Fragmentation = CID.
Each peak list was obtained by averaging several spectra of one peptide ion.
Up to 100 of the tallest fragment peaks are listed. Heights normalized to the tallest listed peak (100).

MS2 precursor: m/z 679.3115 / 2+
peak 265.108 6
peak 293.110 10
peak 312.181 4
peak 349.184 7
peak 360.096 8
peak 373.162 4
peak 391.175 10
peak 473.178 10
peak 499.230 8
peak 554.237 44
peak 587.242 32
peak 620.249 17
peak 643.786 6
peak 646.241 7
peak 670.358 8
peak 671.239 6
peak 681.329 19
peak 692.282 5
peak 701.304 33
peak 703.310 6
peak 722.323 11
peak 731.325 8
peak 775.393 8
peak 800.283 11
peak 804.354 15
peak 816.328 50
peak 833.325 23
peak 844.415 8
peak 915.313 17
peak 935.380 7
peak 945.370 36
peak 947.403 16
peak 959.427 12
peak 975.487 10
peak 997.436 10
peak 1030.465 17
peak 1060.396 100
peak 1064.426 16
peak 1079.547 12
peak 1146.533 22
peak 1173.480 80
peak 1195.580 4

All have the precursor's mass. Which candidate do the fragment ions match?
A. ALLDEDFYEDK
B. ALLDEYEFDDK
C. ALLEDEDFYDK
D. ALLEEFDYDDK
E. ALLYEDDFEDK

ALLDEDFYEDK, candidate A.

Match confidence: secure, 99%
Explained peaks: 293.110 -> int YE; 360.096 -> int DED; 373.162 -> y3-H2O; 391.175 -> y3; 473.178 -> int LDED; 554.237 -> y4; 587.242 -> y9²⁺; 643.786 -> y10²⁺; 701.304 -> y5; 816.328 -> y6; 945.370 -> y7; 1060.396 -> y8; 1173.480 -> y9